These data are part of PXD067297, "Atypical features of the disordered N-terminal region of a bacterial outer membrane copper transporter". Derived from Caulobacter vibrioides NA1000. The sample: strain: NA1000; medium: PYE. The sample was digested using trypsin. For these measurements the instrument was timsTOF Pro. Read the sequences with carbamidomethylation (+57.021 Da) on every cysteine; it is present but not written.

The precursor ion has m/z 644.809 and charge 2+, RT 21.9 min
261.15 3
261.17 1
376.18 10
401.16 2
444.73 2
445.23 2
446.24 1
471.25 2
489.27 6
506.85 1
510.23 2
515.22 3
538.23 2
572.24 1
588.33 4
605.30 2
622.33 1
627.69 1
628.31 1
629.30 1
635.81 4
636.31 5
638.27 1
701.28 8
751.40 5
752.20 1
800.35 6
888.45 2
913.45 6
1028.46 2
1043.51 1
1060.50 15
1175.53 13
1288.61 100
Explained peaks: 261.15 (y3), 376.18 (y4), 401.16 (b4), 444.73 (y8²⁺), 489.27 (y5), 510.23 (a5), 515.22 (internal DHYV), 538.23 (b5), 588.33 (y6), 635.81 (precursor-H2O²⁺), 636.31 (precursor-NH3²⁺), 701.28 (b6), 751.40 (y7), 800.35 (b7), 888.45 (y8), 913.45 (b8), 1028.46 (b9), 1060.50 (y10), 1175.53 (y11), 1288.61 (precursor)
Top candidate: LDGDHYVLN[Deamidated]GGK
Estimated probability: 0.99
Theoretical neutral mass: 1287.6095 Da
Taxon: Caulobacter vibrioides
Precursor neutral mass: 1287.603 Da